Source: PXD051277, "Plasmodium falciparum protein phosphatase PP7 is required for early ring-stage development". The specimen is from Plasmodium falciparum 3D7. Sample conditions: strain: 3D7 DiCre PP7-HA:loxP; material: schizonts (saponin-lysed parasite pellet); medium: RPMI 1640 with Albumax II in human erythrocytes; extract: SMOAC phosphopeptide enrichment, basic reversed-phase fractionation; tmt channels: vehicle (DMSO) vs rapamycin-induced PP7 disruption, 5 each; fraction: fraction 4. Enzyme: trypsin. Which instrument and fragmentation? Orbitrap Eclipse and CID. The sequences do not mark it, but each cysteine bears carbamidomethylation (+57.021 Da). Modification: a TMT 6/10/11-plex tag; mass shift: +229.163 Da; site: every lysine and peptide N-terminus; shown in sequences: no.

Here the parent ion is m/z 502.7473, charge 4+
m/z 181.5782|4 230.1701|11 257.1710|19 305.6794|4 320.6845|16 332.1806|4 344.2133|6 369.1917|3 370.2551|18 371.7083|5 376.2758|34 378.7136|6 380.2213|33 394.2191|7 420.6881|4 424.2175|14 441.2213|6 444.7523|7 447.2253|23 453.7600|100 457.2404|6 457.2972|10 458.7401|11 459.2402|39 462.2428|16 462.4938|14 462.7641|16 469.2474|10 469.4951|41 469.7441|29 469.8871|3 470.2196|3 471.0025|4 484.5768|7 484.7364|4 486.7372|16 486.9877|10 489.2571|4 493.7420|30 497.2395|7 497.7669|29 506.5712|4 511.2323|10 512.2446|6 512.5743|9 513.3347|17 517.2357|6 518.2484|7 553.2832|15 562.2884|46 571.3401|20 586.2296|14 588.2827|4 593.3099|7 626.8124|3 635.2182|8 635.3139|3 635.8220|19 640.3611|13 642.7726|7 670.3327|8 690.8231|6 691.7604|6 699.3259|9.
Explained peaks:
ion	m/z
y1 +K	376.2758
y2 +H	513.3347
y2++	257.1710
y4++ +NE	378.7136
y6++ +TH	497.7669
y6+++	332.1806
y7++ +E	562.2884
y8++ +F	635.8220
y8+++	424.2175
b1 +N	344.2133
b2 +I	457.2972
b3 +N	571.3401
y6-NH3++	489.2571
y7-H2O++	553.2832
y8-H2O++	626.8124
y9-H3PO4++	670.3327
b4-H3PO4	640.3611
whole tag	230.1701
Top hit: NINS[Phospho]FETHNEHK
P(correct): 0.99
Formula: C78[13C]8H133N22[15N]2O29P; Error: -0.8 ppm; Cleavages seen: 9 of 11; Observed mass: 2006.960 Da; Order taken from the database: T7-H8, N9-E10